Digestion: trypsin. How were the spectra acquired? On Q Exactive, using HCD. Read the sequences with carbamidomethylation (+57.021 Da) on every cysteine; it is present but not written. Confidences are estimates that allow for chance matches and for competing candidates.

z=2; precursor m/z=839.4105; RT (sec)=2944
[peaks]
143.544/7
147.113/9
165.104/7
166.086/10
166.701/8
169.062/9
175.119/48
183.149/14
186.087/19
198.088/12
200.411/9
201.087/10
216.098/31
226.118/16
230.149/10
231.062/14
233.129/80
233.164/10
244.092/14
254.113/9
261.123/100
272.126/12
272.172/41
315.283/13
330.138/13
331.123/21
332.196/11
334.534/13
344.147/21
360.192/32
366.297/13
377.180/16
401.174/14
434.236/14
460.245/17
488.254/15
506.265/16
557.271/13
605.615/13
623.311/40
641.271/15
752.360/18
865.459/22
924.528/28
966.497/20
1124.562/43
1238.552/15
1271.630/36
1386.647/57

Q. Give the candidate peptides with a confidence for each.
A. YKDFGTTLEFVSDR
Est. probability: 0.99

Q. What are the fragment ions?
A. 1386.65: y12, 175.12: y1, 1124.56: y10, 623.31: y5, 1271.63: y11, 966.50: y8, 752.36: y6, 377.18: y3

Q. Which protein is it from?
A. Eukaryotic peptide chain release factor subunit 1 (MMYC01_202455, A0A175WAE8), residues 383 to 396.